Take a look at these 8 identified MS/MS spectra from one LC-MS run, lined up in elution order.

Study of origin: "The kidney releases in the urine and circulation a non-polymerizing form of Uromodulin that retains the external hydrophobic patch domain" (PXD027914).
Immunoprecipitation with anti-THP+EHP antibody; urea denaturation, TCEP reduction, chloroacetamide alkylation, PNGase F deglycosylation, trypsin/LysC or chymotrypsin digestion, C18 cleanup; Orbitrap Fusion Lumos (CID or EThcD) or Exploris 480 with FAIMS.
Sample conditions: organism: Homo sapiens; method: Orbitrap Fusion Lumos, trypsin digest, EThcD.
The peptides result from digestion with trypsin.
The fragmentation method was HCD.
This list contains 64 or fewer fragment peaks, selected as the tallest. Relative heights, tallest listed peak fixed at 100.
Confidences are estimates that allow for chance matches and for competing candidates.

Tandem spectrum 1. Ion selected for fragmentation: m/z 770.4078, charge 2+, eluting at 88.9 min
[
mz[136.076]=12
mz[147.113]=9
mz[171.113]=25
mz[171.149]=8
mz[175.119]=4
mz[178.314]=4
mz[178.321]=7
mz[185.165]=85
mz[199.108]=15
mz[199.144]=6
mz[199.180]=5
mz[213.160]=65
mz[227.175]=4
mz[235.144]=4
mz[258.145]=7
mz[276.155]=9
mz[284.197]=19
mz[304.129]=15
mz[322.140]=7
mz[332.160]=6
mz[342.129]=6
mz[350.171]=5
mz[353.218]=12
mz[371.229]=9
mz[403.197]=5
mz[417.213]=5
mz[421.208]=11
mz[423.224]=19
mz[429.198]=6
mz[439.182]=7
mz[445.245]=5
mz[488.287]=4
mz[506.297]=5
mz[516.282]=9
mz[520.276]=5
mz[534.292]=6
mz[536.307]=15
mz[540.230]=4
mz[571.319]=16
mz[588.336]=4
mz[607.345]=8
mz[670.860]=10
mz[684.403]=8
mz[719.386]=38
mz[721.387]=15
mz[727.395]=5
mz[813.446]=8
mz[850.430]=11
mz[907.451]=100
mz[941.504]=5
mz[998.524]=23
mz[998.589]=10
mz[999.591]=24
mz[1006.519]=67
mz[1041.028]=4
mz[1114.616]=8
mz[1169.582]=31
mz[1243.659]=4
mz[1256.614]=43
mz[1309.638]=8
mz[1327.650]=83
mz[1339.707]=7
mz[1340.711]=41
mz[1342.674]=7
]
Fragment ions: {"y1": 147.113, "y2": 276.155, "y3": 423.224, "y4": 536.307, "y5": 607.345, "y6": 721.387, "y7": 850.430, "y8": 907.451, "y9": 1006.519, "y10": 1169.582, "y11": 1256.614, "y12": 1327.650, "b2": 213.160, "b3": 284.197, "b4": 371.229, "b5": 534.292, "y2-18": 258.145, "y12-18": 1309.638, "b4-18": 353.218, "b5-18": 516.282, "a2": 185.165, "a5": 506.297, "int. ASY-18": 304.129, "int. ASY": 322.140, "int. SYV-18": 332.160, "int. SYV": 350.171, "int. ASYV": 421.208, "imm(Y)": 136.076}
Match: VIASYVGENALFEK
Estimated confidence: confident, 99%
Apparently also in the isolation window: TPPEDPSIIQAIEK, charge 2, m/z 769.41; its peaks: b2 199.108, b5 540.230, y5 588.336, y9 998.589, y12 1339.707

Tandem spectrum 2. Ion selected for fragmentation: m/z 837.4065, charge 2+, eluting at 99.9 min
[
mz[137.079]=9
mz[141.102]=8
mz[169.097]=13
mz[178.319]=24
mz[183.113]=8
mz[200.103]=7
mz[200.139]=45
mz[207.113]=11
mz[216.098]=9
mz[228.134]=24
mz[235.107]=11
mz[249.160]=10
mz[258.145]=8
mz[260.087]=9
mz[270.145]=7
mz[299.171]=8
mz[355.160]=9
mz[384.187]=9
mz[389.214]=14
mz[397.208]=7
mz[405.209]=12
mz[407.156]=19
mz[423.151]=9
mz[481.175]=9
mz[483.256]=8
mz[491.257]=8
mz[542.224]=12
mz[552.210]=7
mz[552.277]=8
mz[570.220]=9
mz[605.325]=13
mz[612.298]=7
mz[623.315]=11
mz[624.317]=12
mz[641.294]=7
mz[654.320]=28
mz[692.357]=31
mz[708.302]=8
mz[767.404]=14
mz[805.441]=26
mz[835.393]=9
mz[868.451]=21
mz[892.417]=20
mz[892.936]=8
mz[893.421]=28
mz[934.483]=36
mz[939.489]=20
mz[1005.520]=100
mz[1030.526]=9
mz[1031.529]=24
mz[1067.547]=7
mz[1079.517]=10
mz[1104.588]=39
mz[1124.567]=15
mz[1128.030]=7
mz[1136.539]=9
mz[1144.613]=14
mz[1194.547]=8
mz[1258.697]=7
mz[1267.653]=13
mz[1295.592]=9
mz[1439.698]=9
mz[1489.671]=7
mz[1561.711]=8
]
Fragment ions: {"y4": 405.209, "y6": 605.325, "y7": 692.357, "y8": 805.441, "y9": 934.483, "y10": 1005.520, "y11": 1104.588, "y12": 1267.653, "y14": 1439.698, "b2": 235.107, "b4": 407.156, "b5": 570.220, "b5-18": 552.210, "a2": 207.113, "a5": 542.224, "int. SGD": 260.087, "int. SGDY": 423.151}
Match: FSGDYVAELSSLNGSK
Estimated confidence: confident, 99%
Apparently also in the isolation window: YLTGGDDSFGPNYGQATIYTNTR, charge 3, m/z 837.72; its peaks: y4 491.257, y5 654.320, y6 767.404, y7 868.451, y8 939.489, y9 1067.547, y10 1124.567

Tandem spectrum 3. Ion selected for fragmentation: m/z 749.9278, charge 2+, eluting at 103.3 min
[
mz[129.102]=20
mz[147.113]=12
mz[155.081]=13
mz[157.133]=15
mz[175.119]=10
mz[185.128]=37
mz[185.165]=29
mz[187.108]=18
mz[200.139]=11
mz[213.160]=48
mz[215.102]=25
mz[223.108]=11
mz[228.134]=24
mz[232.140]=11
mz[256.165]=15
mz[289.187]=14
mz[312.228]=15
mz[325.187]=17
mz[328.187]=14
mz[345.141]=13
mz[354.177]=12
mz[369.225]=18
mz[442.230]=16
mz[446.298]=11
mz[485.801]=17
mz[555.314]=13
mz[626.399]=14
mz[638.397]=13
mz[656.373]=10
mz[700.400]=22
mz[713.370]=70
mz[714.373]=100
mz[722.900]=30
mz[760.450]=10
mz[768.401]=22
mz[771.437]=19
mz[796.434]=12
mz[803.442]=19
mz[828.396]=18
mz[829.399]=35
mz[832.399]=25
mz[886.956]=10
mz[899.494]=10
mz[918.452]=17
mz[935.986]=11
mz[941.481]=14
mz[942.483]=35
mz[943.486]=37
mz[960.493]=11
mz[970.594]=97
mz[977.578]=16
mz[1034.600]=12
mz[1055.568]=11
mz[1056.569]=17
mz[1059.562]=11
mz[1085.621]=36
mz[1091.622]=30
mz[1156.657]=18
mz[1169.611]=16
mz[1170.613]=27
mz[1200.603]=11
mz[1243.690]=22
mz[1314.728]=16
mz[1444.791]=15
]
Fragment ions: {"y1": 147.113, "y4": 446.298, "y7": 760.450, "y9": 970.594, "y9^2": 485.801, "y10": 1085.621, "y11": 1156.657, "y12": 1243.690, "y13": 1314.728, "b2": 185.128, "b3": 256.165, "y1-18": 129.102, "b4-18": 325.187, "a2": 157.133, "int. ASAD": 345.141}
Match: LAASADPLNTVLSVK
Estimated confidence: confident, 99%

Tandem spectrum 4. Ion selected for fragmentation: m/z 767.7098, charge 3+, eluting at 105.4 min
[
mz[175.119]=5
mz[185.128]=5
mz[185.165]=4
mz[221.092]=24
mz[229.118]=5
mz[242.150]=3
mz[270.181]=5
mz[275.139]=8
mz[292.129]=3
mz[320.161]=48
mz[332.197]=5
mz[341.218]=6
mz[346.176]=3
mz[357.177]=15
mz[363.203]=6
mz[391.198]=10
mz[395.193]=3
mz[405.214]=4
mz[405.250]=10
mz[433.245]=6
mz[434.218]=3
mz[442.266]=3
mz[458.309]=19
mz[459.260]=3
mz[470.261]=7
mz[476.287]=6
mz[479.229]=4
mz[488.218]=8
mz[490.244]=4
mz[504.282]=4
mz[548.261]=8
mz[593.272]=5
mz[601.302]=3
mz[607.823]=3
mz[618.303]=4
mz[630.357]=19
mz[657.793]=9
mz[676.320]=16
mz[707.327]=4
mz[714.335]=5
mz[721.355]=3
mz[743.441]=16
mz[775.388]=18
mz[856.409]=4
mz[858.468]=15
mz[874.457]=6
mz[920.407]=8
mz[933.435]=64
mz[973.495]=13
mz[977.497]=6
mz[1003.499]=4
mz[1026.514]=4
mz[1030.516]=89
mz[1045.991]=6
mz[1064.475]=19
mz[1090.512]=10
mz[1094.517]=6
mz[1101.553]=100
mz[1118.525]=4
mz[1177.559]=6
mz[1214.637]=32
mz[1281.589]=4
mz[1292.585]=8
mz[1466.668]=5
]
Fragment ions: {"y1": 175.119, "y4": 434.218, "y5": 548.261, "y6": 676.320, "y7": 775.388, "y8": 874.457, "y9": 1003.499, "y10": 1118.525, "y11": 1281.589, "y13": 1466.668, "y18^2": 1045.991, "y19^2": 1094.517, "b12^2": 714.335}
Match: IPTLC(+57.02)LHGQYDEVVQNAMGR
Estimated confidence: probable, 90%
Apparently also in the isolation window: YGVIAGDDIGDGLIR, charge 2, m/z 767.40; its peaks: b2 221.092, b3 320.161, b4 433.245, y4 458.309, b5 504.282, y6 630.357, y7 743.441, y8 858.468, y9 973.495, y10 1030.516, y11 1101.553, y12 1214.637

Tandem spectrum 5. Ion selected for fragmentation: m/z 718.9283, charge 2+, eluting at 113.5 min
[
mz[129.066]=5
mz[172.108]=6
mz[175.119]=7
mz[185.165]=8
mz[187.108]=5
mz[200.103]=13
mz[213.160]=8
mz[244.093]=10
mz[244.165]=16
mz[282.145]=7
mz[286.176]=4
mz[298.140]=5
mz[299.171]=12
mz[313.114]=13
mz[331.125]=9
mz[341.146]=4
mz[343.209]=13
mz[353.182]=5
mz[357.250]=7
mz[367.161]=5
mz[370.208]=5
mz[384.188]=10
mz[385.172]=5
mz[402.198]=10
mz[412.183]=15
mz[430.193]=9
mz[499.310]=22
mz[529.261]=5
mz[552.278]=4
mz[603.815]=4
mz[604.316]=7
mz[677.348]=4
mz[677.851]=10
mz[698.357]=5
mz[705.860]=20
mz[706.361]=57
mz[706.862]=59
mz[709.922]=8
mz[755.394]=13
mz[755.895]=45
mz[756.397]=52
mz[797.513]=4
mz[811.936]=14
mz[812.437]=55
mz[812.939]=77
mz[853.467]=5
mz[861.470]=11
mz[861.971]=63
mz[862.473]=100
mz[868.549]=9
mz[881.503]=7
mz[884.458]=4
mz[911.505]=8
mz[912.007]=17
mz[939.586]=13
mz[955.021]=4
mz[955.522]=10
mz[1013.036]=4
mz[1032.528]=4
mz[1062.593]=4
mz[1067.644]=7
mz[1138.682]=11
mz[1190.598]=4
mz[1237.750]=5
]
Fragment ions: {"y2": 244.165, "y3": 357.250, "y7": 797.513, "y8": 868.549, "y9": 939.586, "y10": 1067.644, "y11": 1138.682, "y12": 1237.750, "b2": 200.103, "b3": 299.171, "b4": 370.208, "b3-17": 282.145, "b4-17": 353.182, "b6-17": 552.278, "b11-18": 1062.593, "a2": 172.108, "precursor-18^2": 709.922}
Match: QAVAQAAVDLILPK
Estimated confidence: probable, 90%
Apparently also in the isolation window: AGDSVVLVGFGTFSVTDRPAR, charge 3, m/z 717.71; its peaks: b2 129.066, y1 175.119, b3 244.093, b4 331.125, y3 343.209, b5 430.193, y4 499.310, b6 529.261

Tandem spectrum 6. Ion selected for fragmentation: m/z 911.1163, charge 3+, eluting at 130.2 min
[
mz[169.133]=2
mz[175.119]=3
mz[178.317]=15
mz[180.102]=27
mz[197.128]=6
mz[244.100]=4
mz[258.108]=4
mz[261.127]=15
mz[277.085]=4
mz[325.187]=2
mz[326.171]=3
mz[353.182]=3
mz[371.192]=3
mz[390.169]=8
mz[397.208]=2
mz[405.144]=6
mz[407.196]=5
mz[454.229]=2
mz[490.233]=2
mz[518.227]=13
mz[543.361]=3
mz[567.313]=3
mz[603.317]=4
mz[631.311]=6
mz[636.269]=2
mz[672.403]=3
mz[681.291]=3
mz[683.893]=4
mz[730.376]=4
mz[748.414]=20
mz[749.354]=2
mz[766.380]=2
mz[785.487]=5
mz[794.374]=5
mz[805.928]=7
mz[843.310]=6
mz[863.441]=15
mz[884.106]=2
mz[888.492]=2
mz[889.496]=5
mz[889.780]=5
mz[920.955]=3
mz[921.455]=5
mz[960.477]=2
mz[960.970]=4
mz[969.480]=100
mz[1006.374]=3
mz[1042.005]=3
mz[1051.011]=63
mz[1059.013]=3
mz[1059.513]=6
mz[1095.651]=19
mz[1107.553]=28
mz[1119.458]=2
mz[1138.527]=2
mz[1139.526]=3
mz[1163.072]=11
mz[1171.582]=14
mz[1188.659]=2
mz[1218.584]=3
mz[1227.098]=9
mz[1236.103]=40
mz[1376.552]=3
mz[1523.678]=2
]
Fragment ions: {"y1": 175.119, "y5": 543.361, "y6": 672.403, "y7": 785.487, "y10": 1095.651, "y12^2": 683.893, "y13^2": 748.414, "y14^2": 805.928, "y15^2": 863.441, "y16^2": 920.955, "y17^2": 969.480, "y18^2": 1051.011, "y19^2": 1107.553, "y20^2": 1171.582, "y21^2": 1236.103, "b2": 261.127, "b3": 390.169, "b4": 518.227, "b5": 631.311, "b6": 794.374, "y17-18^2": 960.477, "y17-17^2": 960.970, "y18-18^2": 1042.005, "y20-17^2": 1163.072, "y21-18^2": 1227.098, "b2-64": 197.128, "b3-64": 326.171, "b4-64": 454.229, "b5-64": 567.313, "b6-64": 730.376, "a4": 490.233, "a5": 603.317, "a6": 766.380, "precursor-64^3": 889.780, "int. EQ": 258.108, "int. M(+15.99)E": 277.085, "int. EQL-18": 353.182, "int. EQL": 371.192, "int. M(+15.99)EQ": 405.144, "y16^2 isotope": 921.455}
Match: LM(+15.99)EQLYPDDDERDPNVIEVLVGR
Estimated confidence: confident, 99%

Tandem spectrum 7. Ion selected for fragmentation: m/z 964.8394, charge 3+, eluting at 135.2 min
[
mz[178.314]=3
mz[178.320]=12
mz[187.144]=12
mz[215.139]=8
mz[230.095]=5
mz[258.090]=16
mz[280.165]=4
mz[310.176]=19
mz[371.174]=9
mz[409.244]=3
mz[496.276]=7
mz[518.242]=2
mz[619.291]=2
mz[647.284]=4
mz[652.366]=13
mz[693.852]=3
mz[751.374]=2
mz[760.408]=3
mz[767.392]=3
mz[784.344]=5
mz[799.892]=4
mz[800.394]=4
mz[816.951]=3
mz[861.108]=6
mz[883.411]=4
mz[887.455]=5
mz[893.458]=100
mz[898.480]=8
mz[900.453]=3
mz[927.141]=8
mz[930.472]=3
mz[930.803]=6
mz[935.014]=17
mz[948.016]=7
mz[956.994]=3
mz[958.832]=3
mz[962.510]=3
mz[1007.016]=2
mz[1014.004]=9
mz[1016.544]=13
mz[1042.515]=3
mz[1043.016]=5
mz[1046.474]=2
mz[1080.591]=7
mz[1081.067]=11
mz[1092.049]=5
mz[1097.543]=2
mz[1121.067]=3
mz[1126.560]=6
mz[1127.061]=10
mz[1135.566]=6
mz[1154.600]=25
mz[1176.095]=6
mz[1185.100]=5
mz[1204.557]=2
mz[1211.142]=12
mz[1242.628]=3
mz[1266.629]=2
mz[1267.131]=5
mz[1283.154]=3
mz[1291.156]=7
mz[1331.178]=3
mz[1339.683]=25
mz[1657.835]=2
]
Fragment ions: {"y2": 310.176, "y3": 409.244, "y4": 496.276, "y6": 652.366, "y7": 767.392, "y10": 1080.591, "y14^2": 760.408, "y15^2": 816.951, "y16^2": 898.480, "y17^2": 948.016, "y18^2": 1016.544, "y19^2": 1081.067, "y20^2": 1154.600, "y21^2": 1211.142, "y22^2": 1291.156, "y22^3": 861.108, "y23^2": 1339.683, "y23^3": 893.458, "y24^3": 927.141, "b2": 215.139, "b9": 1097.543, "b17^2": 1007.016, "b19^2": 1121.067, "b22^2": 1242.628, "y23-17^2": 1331.178, "b23-18^2": 1283.154, "a2": 187.144, "precursor-18^3": 958.832, "int. PC(+57.02)-28": 230.095, "int. PC(+57.02)": 258.090, "int. PC(+57.02)I": 371.174, "int. PC(+57.02)IF": 518.242, "int. PC(+57.02)IFE": 647.284, "int. PC(+57.02)IFEH": 784.344}
Match: LTPC(+57.02)IFEHVYLARPDSIIDGVSVYK
Estimated confidence: confident, 99%

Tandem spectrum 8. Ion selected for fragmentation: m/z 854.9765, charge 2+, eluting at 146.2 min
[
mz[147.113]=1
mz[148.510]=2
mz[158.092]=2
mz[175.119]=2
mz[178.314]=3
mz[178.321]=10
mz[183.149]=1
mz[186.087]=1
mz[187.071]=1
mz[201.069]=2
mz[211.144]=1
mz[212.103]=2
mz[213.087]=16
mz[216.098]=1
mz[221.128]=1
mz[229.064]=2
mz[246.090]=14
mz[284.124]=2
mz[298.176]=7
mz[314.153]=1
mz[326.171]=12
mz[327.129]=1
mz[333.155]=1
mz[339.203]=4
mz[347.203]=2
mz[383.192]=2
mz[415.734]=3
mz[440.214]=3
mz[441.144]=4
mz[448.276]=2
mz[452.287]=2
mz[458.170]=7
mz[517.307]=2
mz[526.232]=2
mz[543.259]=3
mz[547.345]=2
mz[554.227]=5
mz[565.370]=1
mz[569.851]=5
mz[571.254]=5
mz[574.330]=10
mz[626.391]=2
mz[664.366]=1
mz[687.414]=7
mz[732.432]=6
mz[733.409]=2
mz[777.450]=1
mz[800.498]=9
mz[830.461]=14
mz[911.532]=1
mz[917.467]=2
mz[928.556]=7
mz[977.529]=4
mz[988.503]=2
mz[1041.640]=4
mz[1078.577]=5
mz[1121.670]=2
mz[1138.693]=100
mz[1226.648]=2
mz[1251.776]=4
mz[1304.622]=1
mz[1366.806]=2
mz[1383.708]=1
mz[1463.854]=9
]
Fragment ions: {"y1": 175.119, "y3": 347.203, "y5": 517.307, "y6": 574.330, "y7": 687.414, "y8": 800.498, "y9": 928.556, "y10": 1041.640, "y11": 1138.693, "y11^2": 569.851, "y12": 1251.776, "y12^2": 626.391, "y13": 1366.806, "y14": 1463.854, "y14^2": 732.432, "b2": 246.090, "b4": 458.170, "b5": 571.254, "y1-17": 158.092, "y9-17": 911.532, "y11-17": 1121.670, "b2-17": 229.064, "b4-17": 441.144, "b5-17": 554.227, "a5": 543.259, "int. IP-28": 183.149, "int. IP": 211.144, "int. NP": 212.103, "int. PD": 213.087, "int. PDI": 326.171, "int. NPD": 327.129, "int. PLQ": 339.203, "int. NPDI": 440.214, "int. IPLQ": 452.287, "int. PLQLL": 565.370, "int. PDIPLQ": 664.366}
Match: MNPDIPLQLLGGITAR
Estimated confidence: confident, 98%